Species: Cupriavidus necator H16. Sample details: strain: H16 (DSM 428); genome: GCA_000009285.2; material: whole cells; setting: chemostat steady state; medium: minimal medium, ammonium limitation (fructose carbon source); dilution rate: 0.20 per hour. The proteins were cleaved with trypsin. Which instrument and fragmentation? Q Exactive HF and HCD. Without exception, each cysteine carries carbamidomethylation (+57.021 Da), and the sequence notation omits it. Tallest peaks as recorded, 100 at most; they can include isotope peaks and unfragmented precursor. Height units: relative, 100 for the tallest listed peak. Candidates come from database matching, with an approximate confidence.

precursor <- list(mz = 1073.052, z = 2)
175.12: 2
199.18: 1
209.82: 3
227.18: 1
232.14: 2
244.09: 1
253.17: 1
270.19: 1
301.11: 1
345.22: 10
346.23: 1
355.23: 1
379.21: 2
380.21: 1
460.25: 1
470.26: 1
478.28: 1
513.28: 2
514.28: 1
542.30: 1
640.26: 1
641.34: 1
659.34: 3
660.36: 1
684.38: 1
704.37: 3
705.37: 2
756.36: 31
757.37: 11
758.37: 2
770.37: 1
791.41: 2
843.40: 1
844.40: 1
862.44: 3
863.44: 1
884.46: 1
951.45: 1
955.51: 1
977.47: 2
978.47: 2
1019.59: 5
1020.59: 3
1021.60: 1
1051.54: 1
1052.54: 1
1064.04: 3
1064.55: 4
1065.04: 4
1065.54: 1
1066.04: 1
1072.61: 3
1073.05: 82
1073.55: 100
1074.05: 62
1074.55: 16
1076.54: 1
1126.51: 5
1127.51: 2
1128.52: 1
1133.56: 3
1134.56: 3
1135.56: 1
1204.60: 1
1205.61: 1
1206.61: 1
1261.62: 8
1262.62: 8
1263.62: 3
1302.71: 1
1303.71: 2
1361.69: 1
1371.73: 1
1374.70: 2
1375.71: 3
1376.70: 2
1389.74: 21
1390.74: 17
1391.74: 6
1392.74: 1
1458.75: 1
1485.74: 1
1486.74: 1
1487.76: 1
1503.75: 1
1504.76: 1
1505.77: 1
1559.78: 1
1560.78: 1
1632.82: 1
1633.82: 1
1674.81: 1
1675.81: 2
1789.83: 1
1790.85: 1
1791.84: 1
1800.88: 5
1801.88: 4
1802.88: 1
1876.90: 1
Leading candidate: IRNEGAN[Deamidated]SPADVFITVDIGR (confidence 99%)
Mods: deamidation on N7
Theoretical neutral mass: 2144.0862 Da
Matched intensity: 83%
Bond coverage: 11 of 19
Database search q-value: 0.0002
Protein match: ABC-type transporter, periplasmic component: FeTfamily (H16_A0759, Q0KDL4)
Organism: Cupriavidus necator
Neutral mass: 2144.089 Da
Assignments:
mz,ion
175.12,y(1)
232.14,y(2)
244.09,int NE
253.17,b(2)-NH3
270.19,b(2)
301.11,int NEG
345.22,y(3)
346.23,y(3) isotope
460.25,y(4)
513.28,b(4)
514.28,b(4) isotope
641.34,b(6)
756.36,b(7)
757.37,b(7) isotope
758.37,b(7) 2nd isotope
843.40,b(8)
844.40,b(8) isotope
1019.59,y(9)
1020.59,y(9) isotope
1021.60,y(9) 2nd isotope
1064.04,prec-H2O^2
1064.55,prec-H2O^2 isotope
1065.04,prec-H2O^2 2nd isotope
1065.54,prec-H2O^2 3rd isotope
1073.05,prec^2
1073.55,prec^2 isotope
1074.05,prec^2 2nd isotope
1074.55,prec^2 3rd isotope
1126.51,b(11)
1127.51,b(11) isotope
1128.52,b(11) 2nd isotope
1302.71,y(12)
1303.71,y(12) isotope
1371.73,y(13)-H2O
1389.74,y(13)
1390.74,y(13) isotope
1391.74,y(13) 2nd isotope
1392.74,y(13) 3rd isotope
1485.74,b(14)
1486.74,b(14) isotope
1504.76,y(14)
1505.77,y(14) isotope
1632.82,y(16)
1633.82,y(16) isotope
1800.88,b(17)
1801.88,b(17) isotope
1802.88,b(17) 2nd isotope